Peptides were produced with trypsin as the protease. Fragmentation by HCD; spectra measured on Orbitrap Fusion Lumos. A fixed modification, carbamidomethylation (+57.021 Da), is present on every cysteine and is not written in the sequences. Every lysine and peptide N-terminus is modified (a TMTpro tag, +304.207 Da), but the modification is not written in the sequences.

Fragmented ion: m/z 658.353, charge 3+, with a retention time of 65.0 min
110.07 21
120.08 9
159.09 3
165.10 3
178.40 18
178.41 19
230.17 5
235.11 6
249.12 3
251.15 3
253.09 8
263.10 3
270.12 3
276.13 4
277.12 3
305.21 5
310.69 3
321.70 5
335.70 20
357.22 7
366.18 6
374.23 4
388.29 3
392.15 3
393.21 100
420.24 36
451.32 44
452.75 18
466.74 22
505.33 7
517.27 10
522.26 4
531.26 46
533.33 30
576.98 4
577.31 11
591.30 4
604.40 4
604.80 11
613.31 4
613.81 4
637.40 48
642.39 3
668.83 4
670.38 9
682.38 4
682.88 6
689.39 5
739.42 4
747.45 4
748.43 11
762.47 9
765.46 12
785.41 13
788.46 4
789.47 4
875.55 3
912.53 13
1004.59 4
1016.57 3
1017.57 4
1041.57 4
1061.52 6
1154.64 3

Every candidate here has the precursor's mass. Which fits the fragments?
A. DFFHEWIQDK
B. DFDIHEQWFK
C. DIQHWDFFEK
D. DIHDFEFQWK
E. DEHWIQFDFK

D, DIHDFEFQWK.

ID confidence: 0.99
Fragment annotation: imm. H (110.07), imm. F (120.08), imm. W (159.09), DF-CO internal (235.11), FE-CO internal (249.12), IH internal (251.15), HD internal (253.09), DF internal (263.10), FQ internal (276.13), FE internal (277.12), whole tag (305.21), y2-NH3++ (310.69), b3++ (335.70), IHD internal (366.18), DFE internal (392.15), b4++ (393.21), b1 (420.24), y1 (451.32), b5++ (466.74), a2 (505.33), b6-H2O++ (522.26), b6++ (531.26), b2 (533.33), b7++ (604.80), y2 (637.40), a3 (642.39), b8++ (668.83), b3 (670.38), y3-H2O (747.45), y3-NH3 (748.43), y3 (765.46), b4 (785.41), y4 (912.53), y5 (1041.57), b6 (1061.52)